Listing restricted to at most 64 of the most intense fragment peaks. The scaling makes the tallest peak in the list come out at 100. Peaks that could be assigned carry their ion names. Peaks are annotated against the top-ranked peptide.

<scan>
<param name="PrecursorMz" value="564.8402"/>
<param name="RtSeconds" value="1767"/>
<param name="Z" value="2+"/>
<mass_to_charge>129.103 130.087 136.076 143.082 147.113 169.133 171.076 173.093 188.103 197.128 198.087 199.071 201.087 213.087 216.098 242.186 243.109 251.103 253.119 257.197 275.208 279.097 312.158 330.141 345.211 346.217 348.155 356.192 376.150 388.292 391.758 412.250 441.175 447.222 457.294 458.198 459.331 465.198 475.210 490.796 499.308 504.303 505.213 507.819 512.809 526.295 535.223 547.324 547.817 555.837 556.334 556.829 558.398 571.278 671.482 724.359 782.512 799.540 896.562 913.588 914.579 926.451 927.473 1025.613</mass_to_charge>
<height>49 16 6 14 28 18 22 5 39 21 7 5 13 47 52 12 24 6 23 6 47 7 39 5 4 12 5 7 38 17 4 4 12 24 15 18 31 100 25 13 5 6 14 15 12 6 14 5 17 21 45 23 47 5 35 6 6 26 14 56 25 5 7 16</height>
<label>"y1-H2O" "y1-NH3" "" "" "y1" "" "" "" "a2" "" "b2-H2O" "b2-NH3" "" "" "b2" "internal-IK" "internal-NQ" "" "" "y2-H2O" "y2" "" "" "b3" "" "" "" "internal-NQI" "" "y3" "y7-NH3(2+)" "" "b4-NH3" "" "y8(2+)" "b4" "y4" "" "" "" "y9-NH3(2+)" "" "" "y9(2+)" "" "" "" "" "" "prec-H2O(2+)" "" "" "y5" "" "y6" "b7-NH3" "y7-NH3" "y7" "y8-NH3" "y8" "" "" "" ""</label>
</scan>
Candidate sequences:
- NTNQIVAIKK, 99%
PTMs: none | Chemical formula: C49H89N15O15 | Intensity explained: 49% | Cleavages seen: 9 of 9 | Source protein: Cyclin-dependent kinase 7 (CDK7, P50613) | Residues: 33-42

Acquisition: Material from Homo sapiens was analysed. Protease: trypsin. The fragmentation method was HCD.